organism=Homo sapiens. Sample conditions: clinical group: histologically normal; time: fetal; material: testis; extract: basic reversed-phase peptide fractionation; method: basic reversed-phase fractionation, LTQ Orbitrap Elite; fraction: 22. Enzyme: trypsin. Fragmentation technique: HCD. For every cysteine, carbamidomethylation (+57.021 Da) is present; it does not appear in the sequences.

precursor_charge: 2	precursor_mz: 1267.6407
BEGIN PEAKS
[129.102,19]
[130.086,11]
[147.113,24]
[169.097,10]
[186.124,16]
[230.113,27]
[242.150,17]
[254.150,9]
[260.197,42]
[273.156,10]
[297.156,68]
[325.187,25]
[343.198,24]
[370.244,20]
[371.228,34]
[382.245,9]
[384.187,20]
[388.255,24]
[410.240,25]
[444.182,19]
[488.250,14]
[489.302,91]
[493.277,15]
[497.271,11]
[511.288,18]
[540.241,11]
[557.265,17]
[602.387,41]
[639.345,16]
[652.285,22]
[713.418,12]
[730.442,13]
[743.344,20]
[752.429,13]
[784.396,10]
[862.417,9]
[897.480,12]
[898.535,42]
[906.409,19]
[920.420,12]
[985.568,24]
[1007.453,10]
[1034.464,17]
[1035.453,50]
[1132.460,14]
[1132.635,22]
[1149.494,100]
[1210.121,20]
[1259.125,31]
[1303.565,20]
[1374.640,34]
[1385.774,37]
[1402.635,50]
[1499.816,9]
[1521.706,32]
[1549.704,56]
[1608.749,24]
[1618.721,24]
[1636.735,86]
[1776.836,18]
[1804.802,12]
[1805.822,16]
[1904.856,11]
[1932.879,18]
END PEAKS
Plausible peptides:
* DGDRLWYENPGVFSPAQLTQIK	0.99
Modifications: none
Calculated mass: 2533.2601 Da
Intensity explained: 88%
Bonds covered: 17 of 21
Protein: Peroxidasin homolog (PXDN, Q92626)
Precursor neutral mass: 2533.267 Da
Ions assigned: 129.102 y(1)-H2O+, 130.086 y(1)-NH3+, 147.113 y(1)+, 169.097 internal PA, 230.113 internal TQ, 242.150 internal QL, 254.150 internal PGV, 260.197 y(2)+, 297.156 internal PAQ, 325.187 internal QLT-H2O, 343.198 internal QLT, 370.244 y(3)-H2O+, 371.228 y(3)-NH3+, 384.187 internal SPAQ, 388.255 y(3)+, 410.240 internal PAQL, 444.182 b(4)+, 488.250 internal PGVFS, 489.302 y(4)+, 511.288 internal PAQLT, 540.241 b(5)-NH3+, 557.265 b(5)+, 602.387 y(5)+, 639.345 internal PAQLTQ, 652.285 b(11)++, 713.418 y(6)-NH3+, 730.442 y(6)+, 743.344 b(6)+, 898.535 y(8)+, 906.409 b(7)+, 985.568 y(9)+, 1007.453 a(8)+, 1035.453 b(8)+, 1132.460 b(9)-NH3+, 1132.635 y(10)+, 1149.494 b(9)+, 1210.121 y(21)++, 1259.125 parent-NH3++, 1303.565 b(11)+, 1374.640 a(12)+, 1385.774 y(13)+, 1402.635 b(12)+, 1499.816 y(14)+, 1521.706 a(13)+, 1549.704 b(13)+, 1608.749 a(14)+, 1618.721 b(14)-H2O+, 1636.735 b(14)+, 1932.879 b(17)+